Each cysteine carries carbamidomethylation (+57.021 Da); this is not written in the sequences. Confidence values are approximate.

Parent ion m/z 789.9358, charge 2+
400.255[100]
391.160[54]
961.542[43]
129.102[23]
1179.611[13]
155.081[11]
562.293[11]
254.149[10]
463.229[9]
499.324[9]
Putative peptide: FDQVKPEHVVPGVK, 0.90
Modified residues: none
Precursor error: +0.3 ppm
Cleavages seen: 4 of 13
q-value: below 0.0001
Source protein: oligopeptidase A (CHLRE_13g572900v5, A0A2K3CZT0)
Precursor neutral mass: 1577.857 Da
Residues the ladder does not order: F1-Q3, V4-K5, P6-V9, P11-K14
Interpreted peaks: [(129.102, "y1-18"), (155.081, "int. PG"), (254.149, "int. VPG"), (391.160, "b3"), (400.255, "y4"), (463.229, "int. PEHV"), (499.324, "y5"), (961.542, "y9"), (1179.611, "b10")]

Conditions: Sample species: Chlamydomonas reinhardtii. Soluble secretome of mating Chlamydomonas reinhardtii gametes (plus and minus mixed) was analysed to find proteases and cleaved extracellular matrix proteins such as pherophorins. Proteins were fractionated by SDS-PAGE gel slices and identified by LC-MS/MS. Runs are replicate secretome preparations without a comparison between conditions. Conditions of this sample: material: soluble secretome of mating gametes; extract: SDS-PAGE gel slice, tryptic digest. The enzyme used for digestion was trypsin. Spectrometer: Orbitrap Fusion.